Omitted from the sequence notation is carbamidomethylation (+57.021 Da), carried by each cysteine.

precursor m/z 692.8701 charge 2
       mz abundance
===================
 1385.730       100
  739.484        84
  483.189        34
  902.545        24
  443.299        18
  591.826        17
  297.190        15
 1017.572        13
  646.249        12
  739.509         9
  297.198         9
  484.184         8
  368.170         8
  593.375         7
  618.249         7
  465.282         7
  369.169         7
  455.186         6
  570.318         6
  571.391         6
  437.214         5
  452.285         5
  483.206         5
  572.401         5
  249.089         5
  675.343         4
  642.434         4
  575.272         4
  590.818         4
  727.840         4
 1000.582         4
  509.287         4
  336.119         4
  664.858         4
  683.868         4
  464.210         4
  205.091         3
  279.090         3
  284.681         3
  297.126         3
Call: GFYDYPAKPAKK
Reliability: 99%
Molecular formula: C67H97N15O17
Calculated monoisotopic mass: 1383.7187 Da
Precursor mass error: +5.0 ppm
Matched intensity: 49%
Bond coverage: 7 of 11
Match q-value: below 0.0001
Species: Brucella abortus
Neutral mass: 1383.726 Da
Stretches of unproven order: G1-F2, P9-K12
Interpreted peaks: internal-PAK at 297.19; y4 at 443.30; internal-PAKPA at 465.28; b4 at 483.19; y9++ at 509.29; y5 at 571.39; y10++ at 590.82; internal-PAKPAK at 593.38; y6 at 642.43; b5 at 646.25; p-H2O++ at 683.87; y7 at 739.48; y8 at 902.55; y9 at 1017.57

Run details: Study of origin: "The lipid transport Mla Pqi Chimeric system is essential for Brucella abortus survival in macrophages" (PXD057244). The sample originates from Brucella abortus. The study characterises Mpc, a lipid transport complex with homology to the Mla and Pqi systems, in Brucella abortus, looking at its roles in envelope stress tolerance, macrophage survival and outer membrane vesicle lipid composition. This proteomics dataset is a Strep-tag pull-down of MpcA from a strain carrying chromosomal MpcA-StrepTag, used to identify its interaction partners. Recorded for this sample: material: cell lysate; extract: Strep-tag affinity pull-down of MpcA (MagStrep XT beads). The peptides result from digestion with trypsin. Tandem mass spectra were obtained on timsTOF Pro.